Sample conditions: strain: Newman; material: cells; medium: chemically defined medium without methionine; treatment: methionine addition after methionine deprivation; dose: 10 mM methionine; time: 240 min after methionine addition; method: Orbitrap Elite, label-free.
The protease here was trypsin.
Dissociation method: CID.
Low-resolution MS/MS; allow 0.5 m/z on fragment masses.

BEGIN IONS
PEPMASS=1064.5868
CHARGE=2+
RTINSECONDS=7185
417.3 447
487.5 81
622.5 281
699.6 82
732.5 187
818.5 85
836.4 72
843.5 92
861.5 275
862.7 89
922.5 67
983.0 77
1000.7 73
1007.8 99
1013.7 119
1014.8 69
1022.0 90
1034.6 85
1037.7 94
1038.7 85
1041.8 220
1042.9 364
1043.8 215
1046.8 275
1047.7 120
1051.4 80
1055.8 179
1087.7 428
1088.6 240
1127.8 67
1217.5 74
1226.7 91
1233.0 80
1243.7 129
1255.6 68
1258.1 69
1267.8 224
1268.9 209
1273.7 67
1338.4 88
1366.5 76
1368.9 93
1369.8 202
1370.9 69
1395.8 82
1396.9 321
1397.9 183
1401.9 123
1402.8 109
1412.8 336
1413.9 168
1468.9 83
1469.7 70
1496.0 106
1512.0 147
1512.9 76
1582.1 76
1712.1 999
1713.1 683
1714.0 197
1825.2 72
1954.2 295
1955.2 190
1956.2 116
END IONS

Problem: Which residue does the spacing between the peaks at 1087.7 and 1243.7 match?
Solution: Difference 156.0, in line with arginine (R) (residue mass 156.1).

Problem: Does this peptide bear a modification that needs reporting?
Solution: No.

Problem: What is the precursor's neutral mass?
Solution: First m/z − 1.00728, then × 2: 2127.159 Da.

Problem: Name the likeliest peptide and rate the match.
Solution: LFILLVGERPEEVTDLER 0.99

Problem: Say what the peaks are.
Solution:
1712.1	b15
1713.1	b15 isotope
417.3	y3
1087.7	y9
1412.8	y12-NH3
1396.9	b12
1954.2	b17
622.5	y10 2+
861.5	y7
1088.6	y9 isotope
1267.8	b11
1041.8	b9
1268.9	b11 isotope
1955.2	b17 isotope
732.5	y6
1397.9	b12 isotope
1055.8	parent-H2O 2+
1413.9	y12-NH3 isotope
1243.7	y10
1496.0	b13
1368.9	a12
843.5	y7-H2O
1226.7	y10-NH3
862.7	y7 isotope
699.6	b6
487.5	b4
1825.2	b16